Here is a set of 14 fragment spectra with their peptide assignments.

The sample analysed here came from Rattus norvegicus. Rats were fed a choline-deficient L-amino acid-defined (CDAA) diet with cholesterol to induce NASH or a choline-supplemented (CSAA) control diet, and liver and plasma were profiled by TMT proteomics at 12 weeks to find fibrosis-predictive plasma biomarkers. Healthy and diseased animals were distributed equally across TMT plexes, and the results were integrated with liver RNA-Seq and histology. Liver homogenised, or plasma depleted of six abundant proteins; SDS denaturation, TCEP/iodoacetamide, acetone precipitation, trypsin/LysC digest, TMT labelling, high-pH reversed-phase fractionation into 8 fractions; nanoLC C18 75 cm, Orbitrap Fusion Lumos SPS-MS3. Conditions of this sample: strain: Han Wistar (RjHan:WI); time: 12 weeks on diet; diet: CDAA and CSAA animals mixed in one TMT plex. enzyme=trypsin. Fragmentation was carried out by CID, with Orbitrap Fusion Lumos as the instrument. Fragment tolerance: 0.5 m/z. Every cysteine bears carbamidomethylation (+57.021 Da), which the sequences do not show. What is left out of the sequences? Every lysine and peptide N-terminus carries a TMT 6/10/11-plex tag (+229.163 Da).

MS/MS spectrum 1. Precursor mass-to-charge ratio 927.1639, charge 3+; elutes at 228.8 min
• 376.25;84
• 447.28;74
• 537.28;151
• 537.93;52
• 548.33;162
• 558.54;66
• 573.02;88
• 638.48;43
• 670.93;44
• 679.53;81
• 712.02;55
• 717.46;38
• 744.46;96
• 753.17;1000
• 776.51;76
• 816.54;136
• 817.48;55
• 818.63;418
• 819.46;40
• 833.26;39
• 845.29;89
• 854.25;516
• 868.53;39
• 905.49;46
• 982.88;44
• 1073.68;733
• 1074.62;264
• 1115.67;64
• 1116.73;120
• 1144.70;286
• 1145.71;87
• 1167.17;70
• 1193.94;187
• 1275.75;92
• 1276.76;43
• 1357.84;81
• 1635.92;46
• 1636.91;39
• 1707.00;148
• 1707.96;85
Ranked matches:
1. INFLVNNAGGQFMAPAEDITAK	0.99
PTMs: only the fixed ones
Bond coverage: 13 of 21
Protein: Peroxisomal trans-2-enoyl-CoA reductase (Pecr, Q9WVK3)
Residues the ladder does not order: I1-L4, G9-Q11, P15-A16, D18-I19
Matched peaks:
• 376.25;84 (y1)
• 447.28;74 (y2)
• 537.28;151 (y8^2)
• 537.93;52 (?)
• 548.33;162 (y3)
• 558.54;66 (b8^2)
• 573.02;88 (y9^2)
• 638.48;43 (y10^2)
• 670.93;44 (?)
• 679.53;81 (b11^2)
• 712.02;55 (y11^2)
• 717.46;38 (b4)
• 744.46;96 (?)
• 753.17;1000 (b12^2)
• 776.51;76 (y5)
• 816.54;136 (b5)
• 817.48;55 (b5 isotope)
• 818.63;418 (b13^2)
• 819.46;40 (?)
• 833.26;39 (y14^2)
• 845.29;89 (b14-18^2)
• 854.25;516 (b14^2)
• 868.53;39 (y15^2)
• 905.49;46 (y6)
• 982.88;44 (y17^2)
• 1073.68;733 (y8)
• 1074.62;264 (y8 isotope)
• 1115.67;64 (b8)
• 1116.73;120 (b19^2)
• 1144.70;286 (y9)
• 1145.71;87 (y9 isotope)
• 1167.17;70 (b20^2)
• 1193.94;187 (b21-18^2)
• 1275.75;92 (y10)
• 1276.76;43 (y10 isotope)
• 1357.84;81 (b11)
• 1635.92;46 (b13)
• 1636.91;39 (b13 isotope)
• 1707.00;148 (b14)
• 1707.96;85 (b14 isotope)

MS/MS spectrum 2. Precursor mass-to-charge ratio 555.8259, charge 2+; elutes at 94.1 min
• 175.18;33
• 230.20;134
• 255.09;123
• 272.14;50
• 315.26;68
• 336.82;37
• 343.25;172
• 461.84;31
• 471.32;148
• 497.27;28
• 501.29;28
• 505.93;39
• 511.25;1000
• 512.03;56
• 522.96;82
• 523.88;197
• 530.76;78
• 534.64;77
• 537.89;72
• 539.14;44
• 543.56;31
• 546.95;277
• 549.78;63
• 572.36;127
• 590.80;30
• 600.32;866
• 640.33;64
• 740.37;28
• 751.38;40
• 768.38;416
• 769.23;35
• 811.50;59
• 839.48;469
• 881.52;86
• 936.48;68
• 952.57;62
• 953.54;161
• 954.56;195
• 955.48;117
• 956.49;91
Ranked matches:
1. LQEPAAPR	0.99
PTMs: only the fixed ones
Bond coverage: 5 of 7
Residues the ladder does not order: P4-A6
Matched peaks:
• 175.18;33 (y1)
• 230.20;134 (?)
• 255.09;123 (y2-17)
• 272.14;50 (y2)
• 315.26;68 (a1)
• 336.82;37 (?)
• 343.25;172 (b1 or y3)
• 461.84;31 (?)
• 471.32;148 (b2)
• 497.27;28 (?)
• 501.29;28 (?)
• 505.93;39 (?)
• 511.25;1000 (y5)
• 512.03;56 (?)
• 522.96;82 (?)
• 523.88;197 (?)
• 530.76;78 (?)
• 534.64;77 (?)
• 537.89;72 (?)
• 539.14;44 (?)
• 543.56;31 (?)
• 546.95;277 (p-18^2)
• 549.78;63 (?)
• 572.36;127 (a3)
• 590.80;30 (?)
• 600.32;866 (b3)
• 640.33;64 (y6)
• 740.37;28 (a5)
• 751.38;40 (?)
• 768.38;416 (y7)
• 769.23;35 (y7 isotope)
• 811.50;59 (a6)
• 839.48;469 (b6)
• 881.52;86 (?)
• 936.48;68 (b7)
• 952.57;62 (?)
• 953.54;161 (?)
• 954.56;195 (?)
• 955.48;117 (?)
• 956.49;91 (?)

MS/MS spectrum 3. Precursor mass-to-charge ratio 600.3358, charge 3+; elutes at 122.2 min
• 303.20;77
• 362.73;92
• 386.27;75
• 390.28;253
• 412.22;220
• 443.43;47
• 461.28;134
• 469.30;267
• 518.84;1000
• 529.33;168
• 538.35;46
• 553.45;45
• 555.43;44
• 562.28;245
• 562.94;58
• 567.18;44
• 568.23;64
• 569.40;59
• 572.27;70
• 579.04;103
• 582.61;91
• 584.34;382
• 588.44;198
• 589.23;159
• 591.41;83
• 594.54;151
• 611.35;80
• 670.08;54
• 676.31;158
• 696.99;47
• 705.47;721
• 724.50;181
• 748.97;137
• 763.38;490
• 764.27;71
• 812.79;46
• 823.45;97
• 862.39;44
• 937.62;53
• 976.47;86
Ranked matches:
1. GVPGAIVNVSSQASQR	0.99
PTMs: only the fixed ones
Bond coverage: 10 of 15
Protein: L-xylulose reductase (Dcxr, Q920P0)
Residues the ladder does not order: G1-V2, P3-A5, S11-Q12, Q15-R16
Matched peaks:
• 303.20;77 (y2)
• 362.73;92 (b6^2)
• 386.27;75 (b2)
• 390.28;253 (y3)
• 412.22;220 (b7^2)
• 443.43;47 (?)
• 461.28;134 (y4)
• 469.30;267 (b8^2)
• 518.84;1000 (b9^2)
• 529.33;168 (y10-18^2)
• 538.35;46 (y10^2)
• 553.45;45 (b10-18^2)
• 555.43;44 (?)
• 562.28;245 (b10^2)
• 562.94;58 (?)
• 567.18;44 (?)
• 568.23;64 (?)
• 569.40;59 (?)
• 572.27;70 (y5-17)
• 579.04;103 (?)
• 582.61;91 (?)
• 584.34;382 (?)
• 588.44;198 (?)
• 589.23;159 (?)
• 591.41;83 (?)
• 594.54;151 (?)
• 611.35;80 (b5)
• 670.08;54 (b12^2)
• 676.31;158 (y6)
• 696.99;47 (?)
• 705.47;721 (b13^2)
• 724.50;181 (b6)
• 748.97;137 (b14^2)
• 763.38;490 (y7)
• 764.27;71 (y7 isotope)
• 812.79;46 (?)
• 823.45;97 (b7)
• 862.39;44 (y8)
• 937.62;53 (b8)
• 976.47;86 (y9)

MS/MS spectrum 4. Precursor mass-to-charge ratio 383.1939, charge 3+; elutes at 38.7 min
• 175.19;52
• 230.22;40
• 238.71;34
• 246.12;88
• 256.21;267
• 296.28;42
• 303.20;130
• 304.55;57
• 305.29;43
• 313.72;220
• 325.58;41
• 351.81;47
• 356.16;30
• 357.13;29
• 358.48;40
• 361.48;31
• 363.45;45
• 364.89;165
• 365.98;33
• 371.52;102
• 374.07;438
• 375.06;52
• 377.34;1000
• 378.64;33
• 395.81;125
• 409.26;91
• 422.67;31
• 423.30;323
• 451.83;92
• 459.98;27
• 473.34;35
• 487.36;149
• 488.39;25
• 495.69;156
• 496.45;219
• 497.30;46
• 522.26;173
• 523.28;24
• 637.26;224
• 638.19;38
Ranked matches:
1. YEDHQAR	0.99
PTMs: only the fixed ones
Bond coverage: 5 of 6
Residues the ladder does not order: Y1-E2
Matched peaks:
• 175.19;52 (y1)
• 230.22;40 (?)
• 238.71;34 (?)
• 246.12;88 (y2)
• 256.21;267 (y4^2)
• 296.28;42 (?)
• 303.20;130 (?)
• 304.55;57 (?)
• 305.29;43 (?)
• 313.72;220 (y5^2)
• 325.58;41 (?)
• 351.81;47 (?)
• 356.16;30 (y3-18)
• 357.13;29 (?)
• 358.48;40 (?)
• 361.48;31 (?)
• 363.45;45 (?)
• 364.89;165 (?)
• 365.98;33 (?)
• 371.52;102 (?)
• 374.07;438 (y3)
• 375.06;52 (y3 isotope)
• 377.34;1000 (p-18^3)
• 378.64;33 (?)
• 395.81;125 (?)
• 409.26;91 (?)
• 422.67;31 (?)
• 423.30;323 (?)
• 451.83;92 (b5^2)
• 459.98;27 (?)
• 473.34;35 (?)
• 487.36;149 (b6^2)
• 488.39;25 (?)
• 495.69;156 (?)
• 496.45;219 (?)
• 497.30;46 (?)
• 522.26;173 (b2)
• 523.28;24 (b2 isotope)
• 637.26;224 (b3)
• 638.19;38 (b3 isotope)

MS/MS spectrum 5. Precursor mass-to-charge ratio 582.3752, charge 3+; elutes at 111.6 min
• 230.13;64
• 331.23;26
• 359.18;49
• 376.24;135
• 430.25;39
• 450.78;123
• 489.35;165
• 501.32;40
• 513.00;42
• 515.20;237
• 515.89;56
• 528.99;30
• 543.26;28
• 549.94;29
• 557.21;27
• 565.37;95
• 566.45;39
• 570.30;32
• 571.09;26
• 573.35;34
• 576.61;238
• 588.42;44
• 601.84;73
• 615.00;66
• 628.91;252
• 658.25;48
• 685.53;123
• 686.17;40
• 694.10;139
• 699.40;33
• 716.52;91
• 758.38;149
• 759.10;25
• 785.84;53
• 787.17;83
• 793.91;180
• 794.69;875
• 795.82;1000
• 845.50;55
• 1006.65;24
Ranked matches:
1. EALKEQVIK	0.99
PTMs: only the fixed ones
Bond coverage: 8 of 8
Protein: S-adenosylmethionine synthase isoform type-1 (Mat1a, P13444)
Residues the ladder does not order: none
Matched peaks:
• 230.13;64 (?)
• 331.23;26 (a1)
• 359.18;49 (b1)
• 376.24;135 (y1)
• 430.25;39 (b2)
• 450.78;123 (b4^2)
• 489.35;165 (y2)
• 501.32;40 (?)
• 513.00;42 (?)
• 515.20;237 (b5^2 or a3)
• 515.89;56 (?)
• 528.99;30 (?)
• 543.26;28 (b3)
• 549.94;29 (?)
• 557.21;27 (?)
• 565.37;95 (?)
• 566.45;39 (?)
• 570.30;32 (?)
• 571.09;26 (?)
• 573.35;34 (?)
• 576.61;238 (p-18^3)
• 588.42;44 (y3)
• 601.84;73 (y6^2)
• 615.00;66 (?)
• 628.91;252 (b7^2)
• 658.25;48 (?)
• 685.53;123 (b8^2)
• 686.17;40 (?)
• 694.10;139 (y8^2)
• 699.40;33 (y4-17)
• 716.52;91 (y4)
• 758.38;149 (?)
• 759.10;25 (?)
• 785.84;53 (?)
• 787.17;83 (?)
• 793.91;180 (?)
• 794.69;875 (?)
• 795.82;1000 (?)
• 845.50;55 (y5)
• 1006.65;24 (?)

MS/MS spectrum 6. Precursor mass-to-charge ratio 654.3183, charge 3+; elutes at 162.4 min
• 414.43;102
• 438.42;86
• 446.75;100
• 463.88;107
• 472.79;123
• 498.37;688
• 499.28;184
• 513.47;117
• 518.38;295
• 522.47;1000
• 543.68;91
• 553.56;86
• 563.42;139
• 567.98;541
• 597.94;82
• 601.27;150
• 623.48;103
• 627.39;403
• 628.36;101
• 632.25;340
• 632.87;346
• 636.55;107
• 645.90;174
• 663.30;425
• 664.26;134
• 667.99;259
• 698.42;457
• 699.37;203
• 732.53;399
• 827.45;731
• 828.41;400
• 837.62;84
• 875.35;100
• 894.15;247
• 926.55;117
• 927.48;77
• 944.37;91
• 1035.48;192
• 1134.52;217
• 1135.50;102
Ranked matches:
1. SWCPDCVEAEPIIR	0.99
PTMs: only the fixed ones
Bond coverage: 10 of 13
Residues the ladder does not order: S1-C3, P11-I12
Matched peaks:
• 414.43;102 (y7^2)
• 438.42;86 (?)
• 446.75;100 (?)
• 463.88;107 (y8^2)
• 472.79;123 (?)
• 498.37;688 (y4)
• 499.28;184 (y4 isotope)
• 513.47;117 (?)
• 518.38;295 (b6^2)
• 522.47;1000 (?)
• 543.68;91 (y9^2)
• 553.56;86 (?)
• 563.42;139 (?)
• 567.98;541 (b7^2)
• 597.94;82 (?)
• 601.27;150 (y10^2)
• 623.48;103 (b8-18^2)
• 627.39;403 (y5)
• 628.36;101 (y5 isotope)
• 632.25;340 (b8^2)
• 632.87;346 (?)
• 636.55;107 (?)
• 645.90;174 (?)
• 663.30;425 (b3)
• 664.26;134 (b3 isotope)
• 667.99;259 (b9^2)
• 698.42;457 (y6)
• 699.37;203 (y6 isotope)
• 732.53;399 (b10^2)
• 827.45;731 (y7)
• 828.41;400 (y7 isotope)
• 837.62;84 (b12^2)
• 875.35;100 (b5)
• 894.15;247 (b13^2)
• 926.55;117 (y8)
• 927.48;77 (y8 isotope)
• 944.37;91 (?)
• 1035.48;192 (b6)
• 1134.52;217 (b7)
• 1135.50;102 (b7 isotope)

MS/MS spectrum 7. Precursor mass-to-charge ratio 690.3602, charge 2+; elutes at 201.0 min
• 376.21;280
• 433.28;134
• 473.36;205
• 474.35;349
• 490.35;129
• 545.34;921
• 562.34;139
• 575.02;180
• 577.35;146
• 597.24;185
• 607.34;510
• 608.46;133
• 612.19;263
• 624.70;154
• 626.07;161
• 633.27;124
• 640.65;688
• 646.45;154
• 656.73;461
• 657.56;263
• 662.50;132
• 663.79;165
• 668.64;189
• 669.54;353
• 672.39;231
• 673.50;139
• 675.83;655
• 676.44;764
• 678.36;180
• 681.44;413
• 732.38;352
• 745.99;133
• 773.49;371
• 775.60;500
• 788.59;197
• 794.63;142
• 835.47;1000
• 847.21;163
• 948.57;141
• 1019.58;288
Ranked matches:
1. DFDLDLAWR	0.90
PTMs: only the fixed ones
Bond coverage: 4 of 8
Protein: Alpha-tocopherol transfer protein (Ttpa, P41034)
Residues the ladder does not order: D1-D3, L4-D5, W8-R9
Matched peaks:
• 376.21;280 (?)
• 433.28;134 (?)
• 473.36;205 (?)
• 474.35;349 (b2-18)
• 490.35;129 (?)
• 545.34;921 (y4)
• 562.34;139 (?)
• 575.02;180 (?)
• 577.35;146 (?)
• 597.24;185 (?)
• 607.34;510 (b3)
• 608.46;133 (b3 isotope)
• 612.19;263 (?)
• 624.70;154 (?)
• 626.07;161 (?)
• 633.27;124 (?)
• 640.65;688 (?)
• 646.45;154 (?)
• 656.73;461 (?)
• 657.56;263 (?)
• 662.50;132 (?)
• 663.79;165 (?)
• 668.64;189 (?)
• 669.54;353 (?)
• 672.39;231 (?)
• 673.50;139 (?)
• 675.83;655 (?)
• 676.44;764 (?)
• 678.36;180 (?)
• 681.44;413 (p-18^2)
• 732.38;352 (?)
• 745.99;133 (?)
• 773.49;371 (y6)
• 775.60;500 (?)
• 788.59;197 (?)
• 794.63;142 (?)
• 835.47;1000 (b5)
• 847.21;163 (?)
• 948.57;141 (b6)
• 1019.58;288 (b7)

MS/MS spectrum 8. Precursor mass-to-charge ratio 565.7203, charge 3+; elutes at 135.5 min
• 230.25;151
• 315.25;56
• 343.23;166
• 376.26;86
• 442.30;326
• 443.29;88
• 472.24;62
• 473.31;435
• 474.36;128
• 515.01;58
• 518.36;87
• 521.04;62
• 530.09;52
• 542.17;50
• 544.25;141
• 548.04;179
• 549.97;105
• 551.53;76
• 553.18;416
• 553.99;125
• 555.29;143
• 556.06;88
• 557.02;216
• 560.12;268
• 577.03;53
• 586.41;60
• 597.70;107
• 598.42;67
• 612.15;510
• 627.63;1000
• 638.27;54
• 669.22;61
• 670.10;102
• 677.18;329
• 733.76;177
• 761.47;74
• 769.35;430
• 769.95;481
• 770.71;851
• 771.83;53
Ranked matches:
1. LVPVNKIPK	0.99
PTMs: only the fixed ones
Bond coverage: 7 of 8
Protein: von Willebrand factor A domain-containing protein 8 (Vwa8, A0A0G2K3W1)
Residues the ladder does not order: P3-V4
Matched peaks:
• 230.25;151 (?)
• 315.25;56 (?)
• 343.23;166 (b1)
• 376.26;86 (y1)
• 442.30;326 (b2)
• 443.29;88 (b2 isotope)
• 472.24;62 (y4^2)
• 473.31;435 (y2)
• 474.36;128 (y2 isotope)
• 515.01;58 (?)
• 518.36;87 (?)
• 521.04;62 (?)
• 530.09;52 (?)
• 542.17;50 (?)
• 544.25;141 (?)
• 548.04;179 (?)
• 549.97;105 (?)
• 551.53;76 (?)
• 553.18;416 (?)
• 553.99;125 (?)
• 555.29;143 (b6^2)
• 556.06;88 (?)
• 557.02;216 (?)
• 560.12;268 (?)
• 577.03;53 (?)
• 586.41;60 (y3)
• 597.70;107 (?)
• 598.42;67 (?)
• 612.15;510 (b7^2)
• 627.63;1000 (y7^2)
• 638.27;54 (b4)
• 669.22;61 (?)
• 670.10;102 (?)
• 677.18;329 (y8^2)
• 733.76;177 (?)
• 761.47;74 (?)
• 769.35;430 (?)
• 769.95;481 (?)
• 770.71;851 (?)
• 771.83;53 (?)

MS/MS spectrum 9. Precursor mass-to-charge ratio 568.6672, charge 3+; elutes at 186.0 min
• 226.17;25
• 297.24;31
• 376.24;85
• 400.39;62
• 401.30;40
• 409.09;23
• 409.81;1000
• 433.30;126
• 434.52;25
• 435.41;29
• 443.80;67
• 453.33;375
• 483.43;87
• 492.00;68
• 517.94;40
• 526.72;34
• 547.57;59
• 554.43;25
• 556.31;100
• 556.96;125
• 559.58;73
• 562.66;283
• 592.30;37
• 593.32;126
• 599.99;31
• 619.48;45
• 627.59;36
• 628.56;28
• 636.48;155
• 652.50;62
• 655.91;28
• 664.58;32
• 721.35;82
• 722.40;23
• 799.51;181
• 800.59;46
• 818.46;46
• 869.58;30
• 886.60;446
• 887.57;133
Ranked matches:
1. VIPLFSPQCGK	0.99
PTMs: only the fixed ones
Bond coverage: 7 of 10
Residues the ladder does not order: V1-L4
Matched peaks:
• 226.17;25 (?)
• 297.24;31 (y3^2)
• 376.24;85 (y1)
• 400.39;62 (b5^2)
• 401.30;40 (?)
• 409.09;23 (?)
• 409.81;1000 (y5^2)
• 433.30;126 (y2)
• 434.52;25 (?)
• 435.41;29 (?)
• 443.80;67 (b6^2)
• 453.33;375 (y6^2)
• 483.43;87 (b7-18^2)
• 492.00;68 (?)
• 517.94;40 (?)
• 526.72;34 (y7^2)
• 547.57;59 (?)
• 554.43;25 (?)
• 556.31;100 (b8^2)
• 556.96;125 (?)
• 559.58;73 (?)
• 562.66;283 (p-18^3)
• 592.30;37 (?)
• 593.32;126 (y3)
• 599.99;31 (?)
• 619.48;45 (?)
• 627.59;36 (?)
• 628.56;28 (?)
• 636.48;155 (b9^2)
• 652.50;62 (b4)
• 655.91;28 (b10-18^2)
• 664.58;32 (?)
• 721.35;82 (y4)
• 722.40;23 (y4 isotope)
• 799.51;181 (b5)
• 800.59;46 (b5 isotope)
• 818.46;46 (y5)
• 869.58;30 (?)
• 886.60;446 (b6)
• 887.57;133 (b6 isotope)

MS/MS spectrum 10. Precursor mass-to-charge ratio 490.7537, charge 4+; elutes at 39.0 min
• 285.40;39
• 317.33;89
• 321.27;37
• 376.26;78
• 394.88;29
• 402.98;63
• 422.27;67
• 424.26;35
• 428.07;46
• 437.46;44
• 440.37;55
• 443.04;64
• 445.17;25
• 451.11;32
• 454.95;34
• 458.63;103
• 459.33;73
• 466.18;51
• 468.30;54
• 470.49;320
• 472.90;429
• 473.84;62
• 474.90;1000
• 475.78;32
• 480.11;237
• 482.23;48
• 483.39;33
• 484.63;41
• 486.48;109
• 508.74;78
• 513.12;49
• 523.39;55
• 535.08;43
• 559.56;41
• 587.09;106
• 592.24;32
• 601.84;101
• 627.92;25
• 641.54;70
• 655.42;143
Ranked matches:
1. GHAGGPHSNQHQM[Oxidation]K	0.99
PTMs: oxidation on M13
Bond coverage: 7 of 13
Residues the ladder does not order: G1-H2, A3-G4, G5-N9
Matched peaks:
• 285.40;39 (?)
• 317.33;89 (?)
• 321.27;37 (?)
• 376.26;78 (y1)
• 394.88;29 (?)
• 402.98;63 (?)
• 422.27;67 (?)
• 424.26;35 (b2)
• 428.07;46 (?)
• 437.46;44 (?)
• 440.37;55 (?)
• 443.04;64 (?)
• 445.17;25 (?)
• 451.11;32 (?)
• 454.95;34 (?)
• 458.63;103 (y5^2)
• 459.33;73 (?)
• 466.18;51 (?)
• 468.30;54 (?)
• 470.49;320 (y10^3)
• 472.90;429 (?)
• 473.84;62 (?)
• 474.90;1000 (?)
• 475.78;32 (?)
• 480.11;237 (b12^3)
• 482.23;48 (?)
• 483.39;33 (?)
• 484.63;41 (?)
• 486.48;109 (p-18^4)
• 508.74;78 (?)
• 513.12;49 (?)
• 523.39;55 (?)
• 535.08;43 (?)
• 559.56;41 (?)
• 587.09;106 (b10^2)
• 592.24;32 (?)
• 601.84;101 (?)
• 627.92;25 (?)
• 641.54;70 (?)
• 655.42;143 (b11^2)

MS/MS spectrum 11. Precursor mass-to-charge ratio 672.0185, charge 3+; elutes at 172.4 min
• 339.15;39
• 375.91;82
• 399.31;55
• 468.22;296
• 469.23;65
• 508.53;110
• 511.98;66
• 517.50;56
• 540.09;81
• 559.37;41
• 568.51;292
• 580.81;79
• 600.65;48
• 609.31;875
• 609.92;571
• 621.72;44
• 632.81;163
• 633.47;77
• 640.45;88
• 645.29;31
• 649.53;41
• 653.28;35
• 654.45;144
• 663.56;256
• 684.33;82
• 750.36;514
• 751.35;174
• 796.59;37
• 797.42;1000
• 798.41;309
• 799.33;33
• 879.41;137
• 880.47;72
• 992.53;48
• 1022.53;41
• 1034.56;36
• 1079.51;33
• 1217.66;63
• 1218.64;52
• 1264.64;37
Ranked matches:
1. QNPDIPQLEPSDYLR	0.90
PTMs: only the fixed ones
Bond coverage: 6 of 14
Protein: Peroxisomal bifunctional enzyme (Ehhadh, P07896)
Residues the ladder does not order: Q1-D4, P6-Q7, S11-R15
Matched peaks:
• 339.15;39 (?)
• 375.91;82 (y6^2)
• 399.31;55 (?)
• 468.22;296 (?)
• 469.23;65 (?)
• 508.53;110 (?)
• 511.98;66 (b7^2)
• 517.50;56 (?)
• 540.09;81 (?)
• 559.37;41 (b8-18^2)
• 568.51;292 (b8^2)
• 580.81;79 (?)
• 600.65;48 (?)
• 609.31;875 (y10^2)
• 609.92;571 (?)
• 621.72;44 (?)
• 632.81;163 (b9^2)
• 633.47;77 (?)
• 640.45;88 (?)
• 645.29;31 (?)
• 649.53;41 (?)
• 653.28;35 (y5)
• 654.45;144 (?)
• 663.56;256 (?)
• 684.33;82 (b4)
• 750.36;514 (y6)
• 751.35;174 (y6 isotope)
• 796.59;37 (?)
• 797.42;1000 (b5)
• 798.41;309 (b5 isotope)
• 799.33;33 (?)
• 879.41;137 (y7)
• 880.47;72 (y7 isotope)
• 992.53;48 (y8)
• 1022.53;41 (b7)
• 1034.56;36 (?)
• 1079.51;33 (?)
• 1217.66;63 (y10)
• 1218.64;52 (y10 isotope)
• 1264.64;37 (b9)

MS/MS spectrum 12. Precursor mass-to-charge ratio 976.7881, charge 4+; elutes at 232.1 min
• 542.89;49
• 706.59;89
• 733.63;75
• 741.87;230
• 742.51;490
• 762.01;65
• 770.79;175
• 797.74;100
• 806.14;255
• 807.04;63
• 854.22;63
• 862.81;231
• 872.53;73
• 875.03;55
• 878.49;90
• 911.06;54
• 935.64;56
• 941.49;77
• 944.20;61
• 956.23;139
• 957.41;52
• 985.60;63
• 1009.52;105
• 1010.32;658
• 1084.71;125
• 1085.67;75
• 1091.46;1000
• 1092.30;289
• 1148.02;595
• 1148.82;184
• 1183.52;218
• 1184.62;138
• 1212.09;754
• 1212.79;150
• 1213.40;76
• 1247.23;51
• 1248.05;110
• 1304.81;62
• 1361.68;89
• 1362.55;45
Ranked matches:
1. EVGDIEIVVNNAGAIYPADLLSTKDEEITK	0.90
PTMs: only the fixed ones
Bond coverage: 9 of 29
Protein: 17-beta-hydroxysteroid dehydrogenase 13 (Hsd17b13, Q5M875)
Residues the ladder does not order: E1-E6, G13-A14, P17-K30
Matched peaks:
• 542.89;49 (?)
• 706.59;89 (b11^2)
• 733.63;75 (?)
• 741.87;230 (b12^2)
• 742.51;490 (?)
• 762.01;65 (?)
• 770.79;175 (?)
• 797.74;100 (?)
• 806.14;255 (b14^2)
• 807.04;63 (?)
• 854.22;63 (?)
• 862.81;231 (b15^2)
• 872.53;73 (b6)
• 875.03;55 (?)
• 878.49;90 (?)
• 911.06;54 (?)
• 935.64;56 (?)
• 941.49;77 (?)
• 944.20;61 (b16^2)
• 956.23;139 (?)
• 957.41;52 (?)
• 985.60;63 (b7)
• 1009.52;105 (y14^2)
• 1010.32;658 (?)
• 1084.71;125 (b8)
• 1085.67;75 (?)
• 1091.46;1000 (y15^2)
• 1092.30;289 (?)
• 1148.02;595 (y16^2)
• 1148.82;184 (?)
• 1183.52;218 (y17^2 or b9)
• 1184.62;138 (?)
• 1212.09;754 (y18^2)
• 1212.79;150 (?)
• 1213.40;76 (?)
• 1247.23;51 (y19^2)
• 1248.05;110 (?)
• 1304.81;62 (?)
• 1361.68;89 (y21^2)
• 1362.55;45 (?)

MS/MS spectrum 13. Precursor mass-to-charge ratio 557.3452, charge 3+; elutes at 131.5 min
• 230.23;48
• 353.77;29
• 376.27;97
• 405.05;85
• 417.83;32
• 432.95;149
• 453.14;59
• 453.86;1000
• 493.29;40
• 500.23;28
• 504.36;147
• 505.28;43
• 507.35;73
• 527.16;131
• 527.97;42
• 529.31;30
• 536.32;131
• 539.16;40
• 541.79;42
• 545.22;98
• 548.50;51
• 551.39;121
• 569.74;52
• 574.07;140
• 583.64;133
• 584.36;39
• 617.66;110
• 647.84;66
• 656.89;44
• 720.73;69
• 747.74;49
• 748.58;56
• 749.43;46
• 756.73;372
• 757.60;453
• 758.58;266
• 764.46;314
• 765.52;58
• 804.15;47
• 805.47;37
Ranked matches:
1. KFGDFIQK	0.99
PTMs: only the fixed ones
Bond coverage: 4 of 7
Residues the ladder does not order: K1-D4
Matched peaks:
• 230.23;48 (?)
• 353.77;29 (?)
• 376.27;97 (y1)
• 405.05;85 (?)
• 417.83;32 (?)
• 432.95;149 (?)
• 453.14;59 (?)
• 453.86;1000 (b4^2)
• 493.29;40 (?)
• 500.23;28 (?)
• 504.36;147 (y2)
• 505.28;43 (y2 isotope)
• 507.35;73 (?)
• 527.16;131 (b5^2)
• 527.97;42 (?)
• 529.31;30 (?)
• 536.32;131 (?)
• 539.16;40 (?)
• 541.79;42 (?)
• 545.22;98 (?)
• 548.50;51 (?)
• 551.39;121 (p-18^3)
• 569.74;52 (?)
• 574.07;140 (?)
• 583.64;133 (b6^2)
• 584.36;39 (?)
• 617.66;110 (y3)
• 647.84;66 (b7^2)
• 656.89;44 (?)
• 720.73;69 (?)
• 747.74;49 (?)
• 748.58;56 (?)
• 749.43;46 (?)
• 756.73;372 (?)
• 757.60;453 (?)
• 758.58;266 (?)
• 764.46;314 (y4)
• 765.52;58 (y4 isotope)
• 804.15;47 (?)
• 805.47;37 (?)

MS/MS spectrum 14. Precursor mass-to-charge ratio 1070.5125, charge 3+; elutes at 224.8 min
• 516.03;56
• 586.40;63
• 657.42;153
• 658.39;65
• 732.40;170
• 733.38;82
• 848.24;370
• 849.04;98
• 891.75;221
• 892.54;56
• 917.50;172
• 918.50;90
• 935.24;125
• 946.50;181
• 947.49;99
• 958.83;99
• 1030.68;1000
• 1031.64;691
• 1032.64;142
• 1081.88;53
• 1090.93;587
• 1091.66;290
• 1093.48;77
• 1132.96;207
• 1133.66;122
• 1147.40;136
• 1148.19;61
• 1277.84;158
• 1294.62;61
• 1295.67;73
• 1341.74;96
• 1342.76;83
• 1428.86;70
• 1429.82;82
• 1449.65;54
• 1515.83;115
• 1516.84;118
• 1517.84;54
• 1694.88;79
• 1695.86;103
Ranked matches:
1. NLEAPYIPDVSSPSDTSNFDVDDDVLR	0.90
PTMs: only the fixed ones
Bond coverage: 11 of 26
Protein: Serine/threonine-protein kinase MRCK beta (Cdc42bpb, Q7TT49)
Residues the ladder does not order: N1-E3, P5-Y6, P8-V10, P13-T16, S17-N18, D20-V21, D22-R27
Matched peaks:
• 516.03;56 (b7^2)
• 586.40;63 (b3)
• 657.42;153 (b4)
• 658.39;65 (b4 isotope)
• 732.40;170 (y6)
• 733.38;82 (y6 isotope)
• 848.24;370 (y15^2)
• 849.04;98 (?)
• 891.75;221 (y16^2)
• 892.54;56 (?)
• 917.50;172 (b6)
• 918.50;90 (b6 isotope)
• 935.24;125 (y17^2)
• 946.50;181 (y8)
• 947.49;99 (y8 isotope)
• 958.83;99 (b16^2)
• 1030.68;1000 (b7)
• 1031.64;691 (b7 isotope)
• 1032.64;142 (?)
• 1081.88;53 (?)
• 1090.93;587 (y20^2)
• 1091.66;290 (?)
• 1093.48;77 (y9)
• 1132.96;207 (b19^2)
• 1133.66;122 (?)
• 1147.40;136 (y21^2)
• 1148.19;61 (?)
• 1277.84;158 (?)
• 1294.62;61 (y11)
• 1295.67;73 (?)
• 1341.74;96 (b10)
• 1342.76;83 (b10 isotope)
• 1428.86;70 (b11)
• 1429.82;82 (?)
• 1449.65;54 (?)
• 1515.83;115 (b12)
• 1516.84;118 (b12 isotope)
• 1517.84;54 (?)
• 1694.88;79 (y15)
• 1695.86;103 (y15 isotope)